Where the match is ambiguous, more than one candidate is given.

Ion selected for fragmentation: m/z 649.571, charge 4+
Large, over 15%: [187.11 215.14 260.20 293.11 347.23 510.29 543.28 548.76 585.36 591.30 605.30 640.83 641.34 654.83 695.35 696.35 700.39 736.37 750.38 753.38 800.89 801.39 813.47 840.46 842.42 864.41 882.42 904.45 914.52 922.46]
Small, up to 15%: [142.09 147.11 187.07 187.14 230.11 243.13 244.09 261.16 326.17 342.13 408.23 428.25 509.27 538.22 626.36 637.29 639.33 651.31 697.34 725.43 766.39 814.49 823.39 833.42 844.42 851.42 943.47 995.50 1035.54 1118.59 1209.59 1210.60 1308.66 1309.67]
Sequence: K[Carboxymethyl]LQDPFGHDLVYELEGGEYSLK
Assignment confidence: 0.75
Close rivals: anything else (0.25)
Peaks accounted for: y_7 753.38, b_10^2 605.30, b_9^2 548.76, b_11^2 654.83, y_8 882.42, b_4 543.28, b_13^2 M+1 801.39, y_4 510.29, b_13^2 800.89, y_6 696.35, y_3 347.23, b_12^2 736.37, y_8-H2O 864.41, y_2 260.20, y_13^2 750.38, internal EL-CO 215.14, internal YE 293.11, b_11 M+1 1309.67, y_1 147.11, b_11 1308.66, y_9 995.50, internal EG 187.07, internal EL 243.13, b_7 844.42, b_3 428.25, b_2-NH3^2 142.09, y_5 639.33, b_10 1209.59, internal QD 244.09

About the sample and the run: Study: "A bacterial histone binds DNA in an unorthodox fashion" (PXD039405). The sample: organism: Bdellovibrio bacteriovorus; material: cells; extract: whole cell extract; method: Q Exactive, HCD, 120 min gradient. Protease for the digest: trypsin. Fragmentation was carried out by HCD.